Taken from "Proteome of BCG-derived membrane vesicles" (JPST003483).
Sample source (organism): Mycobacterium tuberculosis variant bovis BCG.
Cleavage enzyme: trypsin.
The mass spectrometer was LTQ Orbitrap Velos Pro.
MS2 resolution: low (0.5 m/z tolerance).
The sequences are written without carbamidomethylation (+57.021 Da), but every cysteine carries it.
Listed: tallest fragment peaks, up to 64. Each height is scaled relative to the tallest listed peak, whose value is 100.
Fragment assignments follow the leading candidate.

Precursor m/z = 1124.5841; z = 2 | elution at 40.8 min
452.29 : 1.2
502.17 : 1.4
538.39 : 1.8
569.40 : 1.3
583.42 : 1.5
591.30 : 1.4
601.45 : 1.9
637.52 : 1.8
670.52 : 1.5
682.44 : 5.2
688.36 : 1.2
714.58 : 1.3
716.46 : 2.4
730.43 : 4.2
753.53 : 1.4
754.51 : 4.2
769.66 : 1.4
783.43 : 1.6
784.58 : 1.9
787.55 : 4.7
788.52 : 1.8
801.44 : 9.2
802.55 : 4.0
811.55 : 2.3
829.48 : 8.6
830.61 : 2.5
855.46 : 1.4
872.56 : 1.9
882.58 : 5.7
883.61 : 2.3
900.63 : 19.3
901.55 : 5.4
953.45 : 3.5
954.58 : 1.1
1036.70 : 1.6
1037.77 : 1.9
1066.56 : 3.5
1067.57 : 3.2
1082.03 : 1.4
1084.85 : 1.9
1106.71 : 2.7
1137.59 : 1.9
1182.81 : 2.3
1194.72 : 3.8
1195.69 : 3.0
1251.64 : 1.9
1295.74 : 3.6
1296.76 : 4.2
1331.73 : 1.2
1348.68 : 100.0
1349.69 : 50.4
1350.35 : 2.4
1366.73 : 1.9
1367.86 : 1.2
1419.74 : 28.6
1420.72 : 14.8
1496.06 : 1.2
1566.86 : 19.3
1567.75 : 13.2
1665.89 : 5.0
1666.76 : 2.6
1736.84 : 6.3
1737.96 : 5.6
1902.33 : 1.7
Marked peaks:
591.30 → y5
754.51 → y6
953.45 → y8
1066.56 → y9
1137.59 → y10
1194.72 → y11
1348.68 → y13
1419.74 → y14
1566.86 → y15
1665.89 → y16
1736.84 → y17
583.42 → b6
682.44 → b7
829.48 → b8
900.63 → b9
1182.81 → b13
1295.74 → b14
811.55 → b8-18
801.44 → a8
830.61 → b8 M+1
901.55 → b9 M+1
954.58 → y8 M+1
1195.69 → y11 M+1
1349.69 → y13 M+1
1420.72 → y14 M+1
1567.75 → y15 M+1
1666.76 → y16 M+1
1737.96 → y17 M+1
Rank 1: LADLVAVFAPGGALAQYDETAR (prob. 99%)
PTMs: none | Formula: C101H158N26O32 | Calculated mass: 2247.1535 Da | Error: +0.0 ppm | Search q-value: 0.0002 | Taxon: Mycobacterium tuberculosis